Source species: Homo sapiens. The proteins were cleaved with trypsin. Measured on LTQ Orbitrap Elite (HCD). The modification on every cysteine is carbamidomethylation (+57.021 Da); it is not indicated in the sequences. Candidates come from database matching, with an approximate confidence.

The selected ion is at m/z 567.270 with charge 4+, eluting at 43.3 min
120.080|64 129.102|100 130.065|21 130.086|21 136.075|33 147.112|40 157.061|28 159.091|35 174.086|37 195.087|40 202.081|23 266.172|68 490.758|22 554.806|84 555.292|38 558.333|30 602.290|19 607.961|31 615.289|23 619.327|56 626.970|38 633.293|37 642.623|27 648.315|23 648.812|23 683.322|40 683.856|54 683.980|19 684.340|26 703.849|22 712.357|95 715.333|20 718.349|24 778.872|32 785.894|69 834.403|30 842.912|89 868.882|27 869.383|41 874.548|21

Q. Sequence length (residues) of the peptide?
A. Peptide length = 19 residues.

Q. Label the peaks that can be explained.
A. 120.080 = immonium F, 129.102 = y1-H2O, 130.086 = y1-NH3, 136.075 = immonium Y, 147.112 = y1, 159.091 = immonium W, 174.086 = a2, 195.087 = int GH, 202.081 = b2, 554.806 = y9^2, 607.961 = y15^3, 619.327 = y5, 626.970 = y16^3, 683.856 = y11^2, 703.849 = y12-NH3^2, 712.357 = y12^2, 785.894 = y13^2, 834.403 = y14-NH3^2, 842.912 = y14^2

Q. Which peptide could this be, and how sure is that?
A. NSWGHNFGEEGYIRMARNK
Conf.: 0.99
Not ruled out: none close

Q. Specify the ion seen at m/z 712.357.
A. The signal at m/z 712.357 is annotated y12^2: the last 12 residues (GEEGYIRMARNK), charge 2+.

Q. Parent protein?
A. Cathepsin S (CTSS, P25774), residues 298 to 316.